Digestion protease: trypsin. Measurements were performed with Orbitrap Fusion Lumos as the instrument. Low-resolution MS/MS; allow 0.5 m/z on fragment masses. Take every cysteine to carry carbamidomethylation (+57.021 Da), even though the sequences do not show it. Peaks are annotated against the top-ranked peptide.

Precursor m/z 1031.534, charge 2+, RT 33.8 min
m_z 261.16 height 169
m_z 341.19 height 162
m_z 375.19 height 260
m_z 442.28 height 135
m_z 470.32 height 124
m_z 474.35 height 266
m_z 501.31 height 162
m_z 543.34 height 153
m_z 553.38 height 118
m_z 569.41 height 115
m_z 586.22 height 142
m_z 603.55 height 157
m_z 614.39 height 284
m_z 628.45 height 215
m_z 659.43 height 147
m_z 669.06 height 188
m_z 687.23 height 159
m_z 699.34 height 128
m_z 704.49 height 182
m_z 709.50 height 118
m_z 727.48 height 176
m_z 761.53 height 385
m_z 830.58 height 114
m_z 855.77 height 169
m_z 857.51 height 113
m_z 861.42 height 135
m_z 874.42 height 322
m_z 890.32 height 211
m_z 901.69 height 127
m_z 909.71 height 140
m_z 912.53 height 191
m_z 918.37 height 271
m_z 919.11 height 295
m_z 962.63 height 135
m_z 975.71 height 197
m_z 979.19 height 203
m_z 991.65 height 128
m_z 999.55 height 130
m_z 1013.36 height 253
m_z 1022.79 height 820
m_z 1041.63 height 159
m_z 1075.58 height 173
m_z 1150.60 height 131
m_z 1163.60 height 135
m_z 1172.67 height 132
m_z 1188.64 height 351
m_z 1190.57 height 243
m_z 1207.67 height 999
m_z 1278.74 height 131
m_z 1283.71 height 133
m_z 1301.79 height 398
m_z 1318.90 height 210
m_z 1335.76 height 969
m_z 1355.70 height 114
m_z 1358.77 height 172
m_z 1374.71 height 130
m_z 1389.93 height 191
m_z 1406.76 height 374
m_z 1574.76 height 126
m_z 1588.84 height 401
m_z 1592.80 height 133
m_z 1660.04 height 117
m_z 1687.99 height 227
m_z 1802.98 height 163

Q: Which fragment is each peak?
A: y2 (261.16); b4 (341.19); y3 (375.19); a5 (442.28); b5 (470.32); y4 (474.35); a6 (628.45); y12-H2O^2 (659.43); y6 (704.49); b7-H2O (709.50); b7 (727.48); y7 (761.53); y8-NH3 (857.51); y15^2 (861.42); y8 (874.42); b17^2 (901.69); b9 (912.53); parent-H2O^2 (1022.79); b10 (1041.63); y10 (1150.60); b11 (1188.64); y11 (1207.67); b12-H2O (1283.71); b12 (1301.79); y12 (1335.76); b13 (1358.77); y13 (1406.76); b15 (1588.84); y14 (1592.80); b16 (1687.99)

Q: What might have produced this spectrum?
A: LLGGEWAKGEFLGTEVNNK
Probability correct: 0.99

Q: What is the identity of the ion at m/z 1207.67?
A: It is y11 at m/z 1207.67: the last 11 residues (GEFLGTEVNNK), charge 1+.

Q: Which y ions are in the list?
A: y2, y3, y4, y6, y7, y8, y10, y11, y12, y13, y14 and y15.